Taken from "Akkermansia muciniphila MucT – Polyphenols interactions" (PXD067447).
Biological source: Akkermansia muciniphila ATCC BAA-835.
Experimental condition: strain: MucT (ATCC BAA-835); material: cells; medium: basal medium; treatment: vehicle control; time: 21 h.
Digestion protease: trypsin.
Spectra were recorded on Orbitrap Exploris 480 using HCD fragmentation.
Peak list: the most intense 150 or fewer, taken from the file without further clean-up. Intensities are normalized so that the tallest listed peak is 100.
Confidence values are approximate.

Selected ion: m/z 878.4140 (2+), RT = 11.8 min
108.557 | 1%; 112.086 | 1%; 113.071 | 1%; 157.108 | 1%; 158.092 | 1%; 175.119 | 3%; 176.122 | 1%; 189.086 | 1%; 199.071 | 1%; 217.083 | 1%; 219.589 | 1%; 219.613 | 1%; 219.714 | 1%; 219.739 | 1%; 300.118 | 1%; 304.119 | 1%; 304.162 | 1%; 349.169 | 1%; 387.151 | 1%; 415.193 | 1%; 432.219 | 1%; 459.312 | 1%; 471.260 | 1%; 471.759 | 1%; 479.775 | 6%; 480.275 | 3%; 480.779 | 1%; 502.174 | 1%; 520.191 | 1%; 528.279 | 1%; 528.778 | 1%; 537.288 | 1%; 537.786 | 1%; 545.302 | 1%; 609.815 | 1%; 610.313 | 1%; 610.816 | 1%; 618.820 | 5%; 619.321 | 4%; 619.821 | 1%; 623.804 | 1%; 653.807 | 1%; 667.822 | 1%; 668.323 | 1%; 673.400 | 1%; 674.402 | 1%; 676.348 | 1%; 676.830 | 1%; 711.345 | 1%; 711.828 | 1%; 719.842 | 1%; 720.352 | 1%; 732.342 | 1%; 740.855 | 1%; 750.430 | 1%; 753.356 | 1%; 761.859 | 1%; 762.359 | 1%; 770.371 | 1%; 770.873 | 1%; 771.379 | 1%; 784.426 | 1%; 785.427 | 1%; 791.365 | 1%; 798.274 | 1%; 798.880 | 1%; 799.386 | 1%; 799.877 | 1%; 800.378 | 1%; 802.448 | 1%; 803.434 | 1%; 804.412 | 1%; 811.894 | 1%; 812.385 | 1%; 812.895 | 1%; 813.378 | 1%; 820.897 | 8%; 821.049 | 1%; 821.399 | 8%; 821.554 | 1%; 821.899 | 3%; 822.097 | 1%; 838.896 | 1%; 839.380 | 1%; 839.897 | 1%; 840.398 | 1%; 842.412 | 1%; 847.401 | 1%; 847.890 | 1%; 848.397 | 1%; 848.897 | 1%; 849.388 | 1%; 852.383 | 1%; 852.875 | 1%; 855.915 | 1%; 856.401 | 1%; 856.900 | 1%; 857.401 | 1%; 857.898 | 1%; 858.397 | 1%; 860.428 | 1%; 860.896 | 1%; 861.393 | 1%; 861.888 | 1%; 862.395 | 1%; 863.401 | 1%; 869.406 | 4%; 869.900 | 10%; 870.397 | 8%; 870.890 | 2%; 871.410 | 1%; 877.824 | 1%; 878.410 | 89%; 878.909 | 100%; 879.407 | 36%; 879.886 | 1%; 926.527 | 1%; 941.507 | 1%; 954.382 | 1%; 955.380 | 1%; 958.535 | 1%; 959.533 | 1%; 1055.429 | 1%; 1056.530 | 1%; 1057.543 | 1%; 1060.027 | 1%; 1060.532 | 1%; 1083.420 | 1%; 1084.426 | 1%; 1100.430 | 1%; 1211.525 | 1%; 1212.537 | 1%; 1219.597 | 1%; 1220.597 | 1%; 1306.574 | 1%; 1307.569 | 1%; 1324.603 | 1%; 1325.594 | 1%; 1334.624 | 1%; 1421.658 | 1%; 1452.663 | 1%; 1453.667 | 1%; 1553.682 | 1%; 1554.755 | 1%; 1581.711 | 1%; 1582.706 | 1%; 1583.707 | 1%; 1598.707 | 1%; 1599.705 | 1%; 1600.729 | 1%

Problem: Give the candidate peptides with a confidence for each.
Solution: DTTSDYDREKLQER [99%]

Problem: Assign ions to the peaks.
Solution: 878.909 precursor^2 isotope; 878.410 precursor^2; 879.407 precursor^2 2nd isotope; 869.900 precursor-NH3^2; 821.399 y13^2 isotope; 820.897 y13^2; 870.397 precursor-NH3^2 isotope; 479.775 y7^2; 618.820 y9^2; 869.406 precursor-H2O^2; 619.321 y9^2 isotope; 175.119 y1; 821.899 y13^2 2nd isotope; 480.275 y7^2 isotope; 673.400 y5; 1581.711 b13; 1582.706 b13 isotope; 812.385 y13-NH3^2; 619.821 y9^2 2nd isotope; 802.448 y6; 300.118 b3-H2O; 545.302 y4; 432.219 y3; 610.313 y9-NH3^2; 1083.420 b9; 480.779 y7^2 2nd isotope; 667.822 y10-NH3^2; 304.162 y2; 610.816 y9-NH3^2 isotope; 217.083 b2; 811.894 y13-H2O^2; 1211.525 b10; 719.842 y11^2; 674.402 y5 isotope; 471.260 y7-NH3^2; 1084.426 b9 isotope; 1583.707 b13 2nd isotope; 784.426 y6-H2O; 958.535 y7; 770.873 y12^2 isotope; 537.288 y8^2; 1212.537 b10 isotope; 1219.597 y9-NH3; 761.859 y12-NH3^2; 770.371 y12^2; 157.108 y1-H2O; 1324.603 b11; 941.507 y7-NH3; 528.778 y8-NH3^2; 1421.658 y11-NH3; 387.151 b4-H2O; 189.086 a2; 791.365 b13^2; 176.122 y1 isotope; 954.382 b8; 762.359 y12-NH3^2 isotope; 528.279 y4-NH3; 502.174 b5-H2O; 537.786 y8^2 isotope; 520.191 b5; 199.071 b2-H2O; 112.086 imm R-NH3; 1056.530 y8-NH3; 1334.624 y10-NH3; 1452.663 b12; 955.380 b8 isotope; 798.274 b7; 1453.667 b12 isotope; 771.379 y12^2 2nd isotope; 1055.429 a9; 1306.574 b11-H2O; 1307.569 b11-H2O isotope; 609.815 y9-H2O^2; 653.807 b11-H2O^2; 415.193 y3-NH3; 785.427 y6-H2O isotope; 1220.597 y9-NH3 isotope; 959.533 y7 isotope; 711.345 y11-NH3^2; 471.759 y7-NH3^2 isotope; 158.092 y1-NH3; 668.323 y10-NH3^2 isotope

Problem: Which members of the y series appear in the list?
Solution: y1, y2, y3, y4, y5, y6, y7, y8, y9, y11, y12 and y13.